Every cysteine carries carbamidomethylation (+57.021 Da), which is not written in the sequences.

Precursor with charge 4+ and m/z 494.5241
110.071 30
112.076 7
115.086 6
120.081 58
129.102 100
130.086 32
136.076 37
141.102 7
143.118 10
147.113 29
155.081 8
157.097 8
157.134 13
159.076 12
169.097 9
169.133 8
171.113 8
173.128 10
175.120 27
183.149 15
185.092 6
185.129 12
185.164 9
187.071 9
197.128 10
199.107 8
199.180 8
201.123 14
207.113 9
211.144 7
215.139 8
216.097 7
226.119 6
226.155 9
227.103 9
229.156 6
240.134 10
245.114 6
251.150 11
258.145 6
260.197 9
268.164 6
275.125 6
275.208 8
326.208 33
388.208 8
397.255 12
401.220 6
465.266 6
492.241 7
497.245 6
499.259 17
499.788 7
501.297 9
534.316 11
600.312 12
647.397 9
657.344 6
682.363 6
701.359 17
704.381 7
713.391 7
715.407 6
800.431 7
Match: TTLRNDLSQEGIIHHLK - 0.90
Mods: none
Chemical formula: C85H143N27O27
Calculated monoisotopic mass: 1974.0647 Da
Intensity explained: 31%
Neutral mass: 1974.067 Da
Order not shown by the fragments: T1-D6, L7-I12
Peaks accounted for: 110.071 H immonium; 129.102 y1-H2O; 130.086 y1-NH3; 147.113 y1; 185.092 b2-H2O; 260.197 y2; 397.255 y3; 465.266 y8-NH3(2+); 534.316 y4; 647.397 y5; 701.359 b6

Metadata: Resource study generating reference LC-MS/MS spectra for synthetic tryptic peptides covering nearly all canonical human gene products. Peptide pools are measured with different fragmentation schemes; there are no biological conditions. Sample conditions: run type: standard. Fragmentation | HCD. The sample consists of synthetic peptides.